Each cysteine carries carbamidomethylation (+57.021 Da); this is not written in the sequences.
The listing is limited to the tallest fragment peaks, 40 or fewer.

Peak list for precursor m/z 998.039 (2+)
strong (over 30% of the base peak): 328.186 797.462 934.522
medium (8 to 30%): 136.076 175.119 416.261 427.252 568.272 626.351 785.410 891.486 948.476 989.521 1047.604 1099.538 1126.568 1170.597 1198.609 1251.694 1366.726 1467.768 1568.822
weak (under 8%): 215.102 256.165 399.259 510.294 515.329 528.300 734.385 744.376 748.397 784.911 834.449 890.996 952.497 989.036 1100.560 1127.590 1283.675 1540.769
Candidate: VDLVTTDGFLHPNAVLQR
Match confidence: very strong
PTMs: none
Matched intensity: 79%
Bonds covered: 12 of 17
Stretches of unproven order: V1-D2, G8-F9, P12-A14, L16-Q17
Assigned peaks: 175.119 is y1, 416.261 is y3, 515.329 is y4, 797.462 is y7, 934.522 is y8, 1047.604 is y9, 1251.694 is y11, 626.351 is y11++, 1366.726 is y12, 1467.768 is y13, 734.385 is y13++, 1568.822 is y14, 784.911 is y14++, 834.449 is y15++, 890.996 is y16++, 215.102 is b2, 328.186 is b3, 427.252 is b4, 528.300 is b5, 744.376 is b7, 1198.609 is b11, 510.294 is b5-H2O, 399.259 is a4, 989.036 is prec-H2O++, 989.521 is prec-NH3++, 785.410 is y14++ M+1

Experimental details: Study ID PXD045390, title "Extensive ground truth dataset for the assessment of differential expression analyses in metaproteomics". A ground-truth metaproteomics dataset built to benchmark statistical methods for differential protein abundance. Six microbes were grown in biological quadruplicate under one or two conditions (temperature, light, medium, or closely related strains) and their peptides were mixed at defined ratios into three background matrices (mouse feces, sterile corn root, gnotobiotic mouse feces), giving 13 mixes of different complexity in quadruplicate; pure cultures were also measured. The enzyme used for digestion was trypsin. The spectra come from Orbitrap Exploris 480, and fragmentation was by HCD.